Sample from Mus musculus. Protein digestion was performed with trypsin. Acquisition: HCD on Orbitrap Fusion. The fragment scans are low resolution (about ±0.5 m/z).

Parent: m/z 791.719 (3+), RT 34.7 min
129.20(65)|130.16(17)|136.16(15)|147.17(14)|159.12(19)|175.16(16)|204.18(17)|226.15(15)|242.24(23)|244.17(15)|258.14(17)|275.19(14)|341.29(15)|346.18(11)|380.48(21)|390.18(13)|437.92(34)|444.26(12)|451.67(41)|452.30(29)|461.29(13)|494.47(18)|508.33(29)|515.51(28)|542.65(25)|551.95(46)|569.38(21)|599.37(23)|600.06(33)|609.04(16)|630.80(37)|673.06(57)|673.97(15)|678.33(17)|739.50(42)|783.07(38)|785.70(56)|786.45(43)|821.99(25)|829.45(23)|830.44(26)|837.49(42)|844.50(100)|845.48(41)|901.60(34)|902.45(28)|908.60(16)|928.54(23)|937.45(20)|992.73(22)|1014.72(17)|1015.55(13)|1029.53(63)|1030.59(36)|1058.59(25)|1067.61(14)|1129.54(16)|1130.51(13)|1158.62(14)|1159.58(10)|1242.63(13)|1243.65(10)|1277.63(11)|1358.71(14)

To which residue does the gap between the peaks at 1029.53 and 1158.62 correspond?
The gap equals 129.09 and corresponds to glutamate (E), which has a residue mass of 129.04.

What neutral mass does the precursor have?
2372.135 Da = 3 × (m/z − 1.00728).

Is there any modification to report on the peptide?
None to report.

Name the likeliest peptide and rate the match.
SRAFSESHISLEPQNTQAWGK, 90%

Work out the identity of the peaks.
147.17 [y1], 204.18 [y2], 390.18 [y3], 461.29 [y4], 1029.53 [y9], 515.51 [y9²⁺], 1158.62 [y10], 1358.71 [y12], 244.17 [b2], 275.19 [b5²⁺], 678.33 [b6], 451.67 [b8²⁺], 508.33 [b9²⁺], 551.95 [b10²⁺], 673.06 [b12²⁺], 992.73 [b18²⁺], 129.20 [y1-H2O], 226.15 [b2-H2O], 599.37 [b11-H2O²⁺], 444.26 [b4-H2O or y4-NH3], 159.12 [immonium W], 1030.59 [y9 isotope], 1159.58 [y10 isotope]

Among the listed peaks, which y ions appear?
y1, y2, y3, y4, y9, y10 and y12.

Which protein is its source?
Protein Shroom4 (Shroom4, Q1W617), residues 1046 to 1066.

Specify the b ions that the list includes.
b2, b5, b6, b8, b9, b10, b12 and b18.

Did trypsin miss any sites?
1; cleavage was missed after R2.